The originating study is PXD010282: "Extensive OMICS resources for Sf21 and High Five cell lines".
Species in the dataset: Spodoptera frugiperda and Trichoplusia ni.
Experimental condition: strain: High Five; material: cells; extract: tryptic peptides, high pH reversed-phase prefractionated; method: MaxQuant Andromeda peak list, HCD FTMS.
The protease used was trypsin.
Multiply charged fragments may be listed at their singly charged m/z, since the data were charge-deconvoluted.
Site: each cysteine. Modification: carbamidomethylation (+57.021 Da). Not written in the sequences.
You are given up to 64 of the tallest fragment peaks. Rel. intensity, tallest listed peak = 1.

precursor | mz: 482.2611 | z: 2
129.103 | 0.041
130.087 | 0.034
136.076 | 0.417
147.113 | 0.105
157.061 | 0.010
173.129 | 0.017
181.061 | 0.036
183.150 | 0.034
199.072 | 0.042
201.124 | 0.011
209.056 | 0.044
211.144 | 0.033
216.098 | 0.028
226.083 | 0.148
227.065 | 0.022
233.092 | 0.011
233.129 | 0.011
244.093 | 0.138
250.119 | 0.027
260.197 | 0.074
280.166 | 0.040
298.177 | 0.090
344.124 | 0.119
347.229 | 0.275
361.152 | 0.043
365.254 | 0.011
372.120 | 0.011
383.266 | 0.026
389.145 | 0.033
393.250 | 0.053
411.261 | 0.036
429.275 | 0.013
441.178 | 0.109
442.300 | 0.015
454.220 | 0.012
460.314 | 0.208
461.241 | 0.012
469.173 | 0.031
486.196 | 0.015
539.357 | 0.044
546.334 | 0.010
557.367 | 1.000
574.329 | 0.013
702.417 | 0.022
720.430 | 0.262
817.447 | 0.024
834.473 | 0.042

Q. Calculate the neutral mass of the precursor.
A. The value is 962.508 Da, the product of (m/z − 1.00728) and 2.

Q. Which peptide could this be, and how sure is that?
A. ENYPLSLK (secure, 99%)

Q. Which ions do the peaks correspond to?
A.
mz,ion
129.103,y1-H2O
130.087,y1-NH3
136.076,imm Y
147.113,y1
173.129,internal LS-CO
183.150,internal PL-CO
201.124,internal LS
211.144,internal PL
216.098,a2
226.083,b2-H2O
227.065,b2-NH3
244.093,b2
260.197,y2
280.166,internal PLS-H2O
298.177,internal PLS
347.229,y3
389.145,b3-H2O
411.261,internal PLSL
442.300,y4-H2O
460.314,y4
461.241,internal YPLS
486.196,b4-H2O
539.357,y5-H2O
557.367,y5
702.417,y6-H2O
720.430,y6
817.447,y7-NH3
834.473,y7

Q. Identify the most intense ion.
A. The ion at m/z 557.367 is y5, corresponding to the last 5 residues (PLSLK), charge 1+.

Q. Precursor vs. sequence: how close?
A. The calculated value is m/z 482.2609, and the resulting error is +0.4 ppm.